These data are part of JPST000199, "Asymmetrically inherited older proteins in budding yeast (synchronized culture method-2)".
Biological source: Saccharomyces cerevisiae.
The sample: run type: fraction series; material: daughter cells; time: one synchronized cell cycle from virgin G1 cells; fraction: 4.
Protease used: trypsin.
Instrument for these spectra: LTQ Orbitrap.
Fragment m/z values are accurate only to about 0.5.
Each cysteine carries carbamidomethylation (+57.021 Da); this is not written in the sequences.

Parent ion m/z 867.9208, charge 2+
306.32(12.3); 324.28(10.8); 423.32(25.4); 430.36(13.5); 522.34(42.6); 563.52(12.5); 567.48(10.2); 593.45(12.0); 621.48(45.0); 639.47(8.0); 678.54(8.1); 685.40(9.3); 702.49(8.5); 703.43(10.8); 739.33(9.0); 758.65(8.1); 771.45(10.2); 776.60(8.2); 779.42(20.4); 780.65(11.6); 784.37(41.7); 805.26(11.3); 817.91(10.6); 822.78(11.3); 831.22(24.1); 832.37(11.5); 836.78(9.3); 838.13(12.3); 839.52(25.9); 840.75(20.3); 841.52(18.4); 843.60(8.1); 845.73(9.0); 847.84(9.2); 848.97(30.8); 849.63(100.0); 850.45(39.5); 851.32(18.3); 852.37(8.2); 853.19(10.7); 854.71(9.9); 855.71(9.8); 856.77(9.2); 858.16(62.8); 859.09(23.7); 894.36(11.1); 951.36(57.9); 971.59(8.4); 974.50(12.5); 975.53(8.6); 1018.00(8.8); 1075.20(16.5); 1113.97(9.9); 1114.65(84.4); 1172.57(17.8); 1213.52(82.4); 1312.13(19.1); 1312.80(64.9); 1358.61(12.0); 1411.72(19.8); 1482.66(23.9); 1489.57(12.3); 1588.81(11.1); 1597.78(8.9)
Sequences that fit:
1) HDAVVVYGDTDSVMVK (99%)
Modified residues: none | Molecular formula: C75H119N19O26S | Calculated mass: 1733.8294 Da | Intensity explained: 48% | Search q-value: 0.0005 | Protein: DNA polymerase delta catalytic subunit (POL3, P15436) | Protein positions: 754-769 | Precursor neutral mass: 1733.827 Da | Order not fixed by the main ion series: S12-V13
Peaks accounted for: b3-H2O at 306.32; b3 at 324.28; b4 at 423.32; b5 at 522.34; y5 at 563.52; a6 at 593.45; b6 at 621.48; y6 at 678.54; y7 at 779.42; b7 at 784.37; y8 at 894.36; y9 at 951.36; y10 at 1114.65; b11 at 1172.57; y11 at 1213.52; y12 at 1312.80; b13 at 1358.61; y13 at 1411.72; y14 at 1482.66; b14 at 1489.57; b15 at 1588.81; y15 at 1597.78